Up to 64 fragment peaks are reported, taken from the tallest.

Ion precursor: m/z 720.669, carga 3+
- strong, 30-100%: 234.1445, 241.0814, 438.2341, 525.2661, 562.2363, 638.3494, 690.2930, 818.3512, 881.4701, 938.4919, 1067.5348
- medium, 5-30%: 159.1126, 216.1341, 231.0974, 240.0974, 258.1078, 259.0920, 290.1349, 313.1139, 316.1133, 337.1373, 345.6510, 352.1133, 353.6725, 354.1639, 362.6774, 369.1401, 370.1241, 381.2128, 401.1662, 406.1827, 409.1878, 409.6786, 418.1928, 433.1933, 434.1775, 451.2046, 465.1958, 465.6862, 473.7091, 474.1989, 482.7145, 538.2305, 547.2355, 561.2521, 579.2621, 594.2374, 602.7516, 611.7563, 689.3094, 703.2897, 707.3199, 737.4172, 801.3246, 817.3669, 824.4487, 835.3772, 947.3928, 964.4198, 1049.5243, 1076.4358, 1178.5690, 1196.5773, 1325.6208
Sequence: QGQHQQQEEEGGSVLSGFSK (0.99)
Mods: none
Theoretical neutral mass: 2158.9879 Da
Backbone bonds with an ion: 15 of 19
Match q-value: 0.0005
Organism: Glycine max
Order not fixed by the main ion series: Q1-H4, S19-K20
Assigned peaks:
y2: 234.1445
y3: 381.2128
y4: 438.2341
y5: 525.2661
y6: 638.3494
y7: 737.4172
y8: 824.4487
y9: 881.4701
y10: 938.4919
y11: 1067.5348
y12: 1196.5773
y13: 1325.6208
b4: 451.2046
b5: 579.2621
b5^2: 290.1349
b6: 707.3199
b6^2: 354.1639
b7: 835.3772
b7^2: 418.1928
b8: 964.4198
b8^2: 482.7145
b9^2: 547.2355
b10^2: 611.7563
y2-H2O: 216.1341
y11-H2O: 1049.5243
y12-H2O: 1178.5690
b4-H2O: 433.1933
b4-NH3: 434.1775
b5-H2O: 561.2521
b5-NH3: 562.2363
b6-H2O: 689.3094
b6-NH3: 690.2930
b6-NH3^2: 345.6510
b7-H2O: 817.3669
b7-NH3: 818.3512
b7-H2O^2: 409.1878
b7-NH3^2: 409.6786
b8-NH3: 947.3928
b8-H2O^2: 473.7091
b8-NH3^2: 474.1989
b9-NH3: 1076.4358
b9-H2O^2: 538.2305
b10-H2O^2: 602.7516
b13-H2O^2: 703.2897
internal EE-CO: 231.0974
internal QE-H2O: 240.0974
internal EE-H2O: 241.0814
internal QE: 258.1078
internal EE: 259.0920
internal EEG: 316.1133

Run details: The sample was taken from Glycine max. The sample: material: seed (soy ingredient); extract: Tris-HCl urea DTT PVPP buffer, tryptic digest. Digested with trypsin. Mass spectrometer Q Exactive, fragmentation HCD.